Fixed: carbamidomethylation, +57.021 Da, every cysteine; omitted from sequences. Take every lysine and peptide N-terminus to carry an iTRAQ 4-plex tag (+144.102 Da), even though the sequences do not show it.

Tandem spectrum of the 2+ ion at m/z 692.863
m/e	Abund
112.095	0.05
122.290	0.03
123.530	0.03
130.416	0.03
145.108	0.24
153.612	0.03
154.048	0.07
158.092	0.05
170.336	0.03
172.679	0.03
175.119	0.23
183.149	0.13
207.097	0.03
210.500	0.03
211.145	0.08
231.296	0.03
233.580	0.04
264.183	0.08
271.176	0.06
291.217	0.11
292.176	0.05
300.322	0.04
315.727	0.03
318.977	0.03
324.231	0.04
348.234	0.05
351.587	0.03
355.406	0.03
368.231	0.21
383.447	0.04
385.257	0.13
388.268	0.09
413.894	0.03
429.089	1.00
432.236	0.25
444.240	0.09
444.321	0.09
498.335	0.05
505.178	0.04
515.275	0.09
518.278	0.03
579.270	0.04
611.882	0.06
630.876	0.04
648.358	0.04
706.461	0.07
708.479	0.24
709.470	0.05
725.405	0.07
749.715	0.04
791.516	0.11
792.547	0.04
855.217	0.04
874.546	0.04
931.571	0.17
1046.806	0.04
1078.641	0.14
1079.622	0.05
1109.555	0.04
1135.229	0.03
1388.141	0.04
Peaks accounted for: [(432.236, "b3-98"), (708.479, "y6"), (145.108, "whole tag"), (175.119, "y1"), (368.231, "y3-17"), (385.257, "y3"), (791.516, "y7-64"), (264.183, "a1"), (271.176, "y2-17"), (158.092, "y1-17"), (292.176, "b1"), (498.335, "y4"), (579.270, "b4-98"), (324.231, "PLL internal")]
Call: FGT[+79.9663]M[+15.9949]PLLPIR
Estimated probability: 99%
Mods: phosphorylation on T3 and oxidation on M4 | Molecular formula: C58[13C]3H102N14[15N]O17PS | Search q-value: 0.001 | Species: Homo sapiens | Measured neutral mass: 1383.711 Da | Order not shown by the fragments: G2-M4, P5-L6, P8-I9

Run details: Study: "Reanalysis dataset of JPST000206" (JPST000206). The biological source of the sample is Homo sapiens. Sample conditions: strain: HCT116; material: cells; extract: IMAC phosphopeptide enrichment; itraq mix: metastatic clone (116, 117) and non-metastatic parent clone (114, 115). Proteolysis: trypsin. MS used: LTQ Orbitrap Velos.